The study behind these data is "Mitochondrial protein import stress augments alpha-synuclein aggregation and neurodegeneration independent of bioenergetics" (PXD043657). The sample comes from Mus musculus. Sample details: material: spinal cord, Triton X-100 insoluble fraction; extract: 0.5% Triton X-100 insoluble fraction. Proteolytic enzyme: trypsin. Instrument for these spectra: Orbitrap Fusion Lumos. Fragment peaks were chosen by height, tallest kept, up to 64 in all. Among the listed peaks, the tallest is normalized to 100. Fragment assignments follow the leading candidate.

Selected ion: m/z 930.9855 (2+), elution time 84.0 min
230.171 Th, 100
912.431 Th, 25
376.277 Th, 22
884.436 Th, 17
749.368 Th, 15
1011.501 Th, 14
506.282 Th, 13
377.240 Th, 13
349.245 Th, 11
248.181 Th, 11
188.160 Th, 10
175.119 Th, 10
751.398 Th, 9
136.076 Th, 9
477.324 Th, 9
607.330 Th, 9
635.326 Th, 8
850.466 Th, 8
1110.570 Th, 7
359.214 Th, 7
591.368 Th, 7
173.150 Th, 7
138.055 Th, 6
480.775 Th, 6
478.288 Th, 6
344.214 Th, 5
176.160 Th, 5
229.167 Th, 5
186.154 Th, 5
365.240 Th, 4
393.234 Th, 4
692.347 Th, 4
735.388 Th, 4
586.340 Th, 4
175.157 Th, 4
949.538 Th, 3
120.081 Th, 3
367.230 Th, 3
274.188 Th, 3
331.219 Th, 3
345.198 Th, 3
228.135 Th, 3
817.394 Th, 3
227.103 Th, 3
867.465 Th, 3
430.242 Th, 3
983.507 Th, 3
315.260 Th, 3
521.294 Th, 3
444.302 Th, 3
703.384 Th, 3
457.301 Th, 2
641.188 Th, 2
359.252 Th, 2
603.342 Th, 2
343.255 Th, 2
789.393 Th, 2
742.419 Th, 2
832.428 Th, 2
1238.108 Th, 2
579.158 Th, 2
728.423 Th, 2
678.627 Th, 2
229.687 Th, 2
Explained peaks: y(1) at 376.277, y(2) at 477.324, y(3) at 591.368, y(4) at 751.398, y(5) at 850.466, y(6) at 949.538, b(1) at 377.240, b(2) at 506.282, b(3) at 635.326, b(4) at 692.347, b(5) at 749.368, b(6) at 912.431, b(7) at 1011.501, b(8) at 1110.570, y(1)-NH3 at 359.252, a(1) at 349.245, a(2) at 478.288, a(3) at 607.330, a(6) at 884.436, a(7) at 983.507, imm F at 120.081, imm Y at 136.076, cleaved tag at 230.171
Proposed sequence: (+229.16)-FEEGGYVVC(+57.02)NTK(+229.16) - 0.99
PTMs: a TMT 6/10/11-plex tag on the N-terminus, carbamidomethylation on C9 and a TMT 6/10/11-plex tag on K12
Precursor mass error: +3.8 ppm
Bond coverage: 11 of 11
Residues whose order the peaks leave open: none